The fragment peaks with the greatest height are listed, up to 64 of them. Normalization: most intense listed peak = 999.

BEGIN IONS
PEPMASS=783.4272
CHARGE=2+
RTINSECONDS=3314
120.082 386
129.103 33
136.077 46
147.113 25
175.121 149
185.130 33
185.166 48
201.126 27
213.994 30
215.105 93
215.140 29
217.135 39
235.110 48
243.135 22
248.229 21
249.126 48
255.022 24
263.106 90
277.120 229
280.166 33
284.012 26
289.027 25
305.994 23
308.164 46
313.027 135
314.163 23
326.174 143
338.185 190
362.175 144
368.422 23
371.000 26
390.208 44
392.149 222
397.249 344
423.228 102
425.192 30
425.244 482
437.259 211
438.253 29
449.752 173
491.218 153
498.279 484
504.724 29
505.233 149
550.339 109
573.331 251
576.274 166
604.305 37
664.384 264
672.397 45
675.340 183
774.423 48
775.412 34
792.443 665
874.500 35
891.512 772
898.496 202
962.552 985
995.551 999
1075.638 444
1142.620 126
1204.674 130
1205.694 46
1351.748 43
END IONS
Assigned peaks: imm F 120.082, imm Y 136.077, y1 175.121, int(LA) 185.130, b2 215.105, int(EL-CO) 215.140, int(DF-CO) 235.110, int(EL) 243.135, int(FE-CO) 249.126, int(DF) 263.106, int(FE) 277.120, y2 338.185, b3 362.175, int(FEL) 390.208, int(DFE) 392.149, y3 437.259, b4 491.218, int(DFEL) 505.233, y4 550.339, b5 604.305, y5 664.384, b6 675.340, prec-H2O++ 774.423, y6-NH3 775.412, y6 792.443, y7 891.512, y8 962.552, y9 1075.638, y10 1204.674, y11 1351.748
Peptide: VDFELAVQNIVYR
Conf.: 0.99
Lower-ranked matches: nothing close
Elemental formula: C72H112N18O21; Precursor mass error: +9.5 ppm; Bonds covered: 11 of 12; Source protein: 24-hydroxycholesterol 7-alpha-hydroxylase (CYP39A1, Q9NYL5); Location: 91-103; Species: Homo sapiens

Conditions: Sample organism: Homo sapiens. For digestion, trypsin was used. Fragmentation mode: HCD.